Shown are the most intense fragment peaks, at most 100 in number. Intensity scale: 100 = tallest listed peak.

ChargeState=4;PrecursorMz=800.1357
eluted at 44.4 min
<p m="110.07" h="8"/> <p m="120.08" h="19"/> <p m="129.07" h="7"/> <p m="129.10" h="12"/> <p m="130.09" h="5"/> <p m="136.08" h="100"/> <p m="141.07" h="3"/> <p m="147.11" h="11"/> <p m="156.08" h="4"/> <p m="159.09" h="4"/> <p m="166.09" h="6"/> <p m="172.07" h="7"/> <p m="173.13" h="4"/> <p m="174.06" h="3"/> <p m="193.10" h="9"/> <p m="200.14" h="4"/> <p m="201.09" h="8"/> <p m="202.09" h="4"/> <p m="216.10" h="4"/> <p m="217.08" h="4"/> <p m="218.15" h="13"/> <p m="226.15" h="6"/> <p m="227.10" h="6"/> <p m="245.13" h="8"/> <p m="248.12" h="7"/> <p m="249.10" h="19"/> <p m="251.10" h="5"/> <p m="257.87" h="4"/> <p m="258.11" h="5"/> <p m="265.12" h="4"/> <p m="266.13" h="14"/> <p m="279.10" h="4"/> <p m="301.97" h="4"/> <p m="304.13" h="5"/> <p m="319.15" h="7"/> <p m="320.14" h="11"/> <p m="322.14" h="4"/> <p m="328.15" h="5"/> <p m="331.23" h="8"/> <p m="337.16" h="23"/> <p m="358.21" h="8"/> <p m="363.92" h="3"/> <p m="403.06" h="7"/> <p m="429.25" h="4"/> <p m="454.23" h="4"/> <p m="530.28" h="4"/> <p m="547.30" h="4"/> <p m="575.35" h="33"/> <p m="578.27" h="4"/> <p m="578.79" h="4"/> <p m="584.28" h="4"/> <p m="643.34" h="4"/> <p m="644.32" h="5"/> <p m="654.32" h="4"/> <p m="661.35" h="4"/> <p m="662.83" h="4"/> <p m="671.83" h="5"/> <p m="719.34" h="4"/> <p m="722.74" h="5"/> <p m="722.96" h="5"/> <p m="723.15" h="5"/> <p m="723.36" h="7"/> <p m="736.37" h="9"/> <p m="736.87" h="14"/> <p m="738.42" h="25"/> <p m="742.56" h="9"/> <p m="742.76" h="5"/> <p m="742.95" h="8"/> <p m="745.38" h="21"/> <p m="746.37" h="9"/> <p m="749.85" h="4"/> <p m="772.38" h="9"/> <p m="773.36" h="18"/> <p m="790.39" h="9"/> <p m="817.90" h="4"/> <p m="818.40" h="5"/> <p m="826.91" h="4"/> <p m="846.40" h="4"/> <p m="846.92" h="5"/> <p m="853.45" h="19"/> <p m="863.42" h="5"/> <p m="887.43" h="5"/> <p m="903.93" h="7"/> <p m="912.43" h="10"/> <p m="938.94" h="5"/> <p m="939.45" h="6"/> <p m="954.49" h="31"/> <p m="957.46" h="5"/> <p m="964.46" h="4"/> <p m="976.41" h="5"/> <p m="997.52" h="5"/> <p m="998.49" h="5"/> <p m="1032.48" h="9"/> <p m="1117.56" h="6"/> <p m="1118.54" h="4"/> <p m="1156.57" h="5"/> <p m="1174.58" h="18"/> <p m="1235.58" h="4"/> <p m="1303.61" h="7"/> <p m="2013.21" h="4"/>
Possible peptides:
1. QHAPLNEPKPETFYGGGAEGYTDYPFLAK (confident, 99%)
Modified residues: none | Chemical formula: C148H209N35O45 | Monoisotopic mass: 3196.5142 Da | Explained intensity: 77% | Bonds covered: 18 of 28
Assigned peaks:
imm. H: 110.07
imm. F: 120.08
internal GA: 129.07
y(1)-H2O: 129.10
y(1)-NH3: 130.09
imm. Y: 136.08
y(1): 147.11
internal GGG: 172.07
y(2)-H2O: 200.14
internal AE: 201.09
internal TD: 217.08
y(2): 218.15
internal PK: 226.15
internal EP: 227.10
internal PF: 245.13
b(2)-H2O: 248.12
b(2)-NH3: 249.10
internal DY-CO: 251.10
internal GAE: 258.11
internal YT: 265.12
b(2): 266.13
internal DY: 279.10
internal GYT-H2O: 304.13
b(3)-H2O: 319.15
b(3)-NH3: 320.14
internal GYT: 322.14
internal PET: 328.15
y(3): 331.23
b(3): 337.16
internal PFL: 358.21
internal PFLA: 429.25
internal PLNE: 454.23
b(5)-NH3: 530.28
b(5): 547.30
y(5): 575.35
y(10)-H2O^2+: 578.79
b(6)-NH3: 644.32
b(12)-H2O^2+: 662.83
b(13)-H2O^2+: 736.37
b(13)-NH3^2+: 736.87
y(6): 738.42
b(13)^2+: 745.38
b(7)-H2O: 772.38
y(15)^2+: 773.36
b(7): 790.39
b(14)-H2O^2+: 817.90
b(14)-NH3^2+: 818.40
b(14)^2+: 826.91
y(23)^3+: 846.40
y(7): 853.45
b(8): 887.43
b(17)-NH3^2+: 903.93
b(17)^2+: 912.43
b(18)-NH3^2+: 939.45
y(8): 954.49
b(9)-H2O: 997.52
b(20)-NH3^2+: 1032.48
y(9): 1117.56
y(10)-H2O: 1156.57
y(10): 1174.58

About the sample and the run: The proteins underwent trypsin digestion. Fragmentation was carried out by HCD, with Q Exactive as the instrument.